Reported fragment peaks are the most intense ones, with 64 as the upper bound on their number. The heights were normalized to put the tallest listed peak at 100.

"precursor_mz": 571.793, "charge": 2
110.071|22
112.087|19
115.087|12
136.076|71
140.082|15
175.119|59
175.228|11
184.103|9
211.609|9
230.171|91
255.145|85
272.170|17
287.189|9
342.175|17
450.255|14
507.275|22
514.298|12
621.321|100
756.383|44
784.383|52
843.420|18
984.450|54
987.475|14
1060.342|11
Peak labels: y(1) +R = 175.119, y(2) +P = 272.170, b(1) +[TMT6plex]-G = 287.189, b(2) +Y = 450.255, b(3) +G = 507.275, b(4) +N = 621.321, b(5) +Y = 784.383, y(2)-NH3 = 255.145, y(3)-NH3 = 342.175, a(5) = 756.383, immonium R-NH3 = 112.087, immonium Y = 136.076, intact tag = 230.171
What it could be:
#1 [TMT6plex]-GYGNYSPR (99%)
Mods: a TMT 6/10/11-plex tag on the N-terminus
Molecular formula: C48[13C]4H76N13[15N]O15
Explained intensity: 76%
Backbone bonds with an ion: 7 of 7
Neutral mass: 1141.571 Da
Residues whose order the peaks leave open: none

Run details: Sample origin: Homo sapiens. The sample: material: lysate mix of HEK293, K-562, HepG2 cells and placenta; method: kinobeads pull-down, TMT labelled. Digest: trypsin.